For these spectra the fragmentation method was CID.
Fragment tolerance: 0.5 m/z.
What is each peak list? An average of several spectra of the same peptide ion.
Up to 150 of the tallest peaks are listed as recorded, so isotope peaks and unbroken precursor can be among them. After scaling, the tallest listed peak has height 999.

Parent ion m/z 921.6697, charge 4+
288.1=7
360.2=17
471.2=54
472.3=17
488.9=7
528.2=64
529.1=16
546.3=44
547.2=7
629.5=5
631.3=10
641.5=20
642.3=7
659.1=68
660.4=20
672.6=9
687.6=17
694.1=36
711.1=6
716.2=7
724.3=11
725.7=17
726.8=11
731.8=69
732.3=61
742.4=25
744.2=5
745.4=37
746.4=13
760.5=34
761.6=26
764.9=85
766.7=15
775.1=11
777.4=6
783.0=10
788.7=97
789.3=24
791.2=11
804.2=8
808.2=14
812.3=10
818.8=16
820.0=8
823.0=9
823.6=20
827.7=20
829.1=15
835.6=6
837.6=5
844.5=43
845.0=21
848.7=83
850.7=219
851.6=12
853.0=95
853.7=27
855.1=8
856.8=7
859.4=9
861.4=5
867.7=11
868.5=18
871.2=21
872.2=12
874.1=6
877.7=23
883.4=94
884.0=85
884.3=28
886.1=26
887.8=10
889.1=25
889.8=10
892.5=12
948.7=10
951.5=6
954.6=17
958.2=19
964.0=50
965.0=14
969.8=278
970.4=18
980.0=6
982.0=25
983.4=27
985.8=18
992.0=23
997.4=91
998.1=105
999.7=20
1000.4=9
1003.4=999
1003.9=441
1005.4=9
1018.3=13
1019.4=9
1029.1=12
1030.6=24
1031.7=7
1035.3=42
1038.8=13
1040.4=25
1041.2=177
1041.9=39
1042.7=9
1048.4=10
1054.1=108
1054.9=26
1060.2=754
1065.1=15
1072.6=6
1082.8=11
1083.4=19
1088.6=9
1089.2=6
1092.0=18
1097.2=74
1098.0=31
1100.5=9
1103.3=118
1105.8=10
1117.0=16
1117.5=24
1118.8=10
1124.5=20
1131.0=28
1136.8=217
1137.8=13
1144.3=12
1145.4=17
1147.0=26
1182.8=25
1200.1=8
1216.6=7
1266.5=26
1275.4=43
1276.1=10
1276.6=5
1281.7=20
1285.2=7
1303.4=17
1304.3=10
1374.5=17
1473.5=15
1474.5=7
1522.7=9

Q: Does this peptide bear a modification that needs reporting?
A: Yes, modified as follows: oxidation on M18.

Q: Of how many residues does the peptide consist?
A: It contains 34 residues.

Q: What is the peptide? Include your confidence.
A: EFTEGLTEEVWAVNNGHM[Oxidation]TPSGHNWVSGQGSGPR
Confidence: 0.99

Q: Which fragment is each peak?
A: b(5)-H2O 546.3; b(5)-H2O isotope 547.2; y(8) 745.4; y(8) isotope 746.4; b(7)-H2O 760.5; y(22) 3+ 764.9; y(23) 3+ 788.7; y(9) 844.5; y(24) 3+ 850.7; y(25) 3+ 883.4; y(17) 2+ 886.1; y(27) 3+ 969.8; y(28) 3+ 1003.4; y(10) 1030.6; y(10) isotope 1031.7; y(29) 3+ 1041.2; y(30) 3+ 1060.2; y(31) 3+ 1103.3; b(10)-H2O 1117.5; y(32) 3+ 1136.8; y(24) 2+ 1275.4; y(12) 1281.7

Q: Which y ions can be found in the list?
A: y8, y9, y10, y12, y17, y22, y23, y24, y25, y27, y28, y29, y30, y31 and y32.

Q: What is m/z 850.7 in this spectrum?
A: The signal at m/z 850.7 is annotated y(24) 3+: the last 24 residues (WAVNNGHMTPSGHNWVSGQGSGPR), charge 3+.

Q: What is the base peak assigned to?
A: m/z 1003.4 is assigned as y(28) 3+, that is, the last 28 residues (TEEVWAVNNGHMTPSGHNWVSGQGSGPR), charge 3+.

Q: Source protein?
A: Elongation factor 3 (tef3, O94489), residues 961 to 994.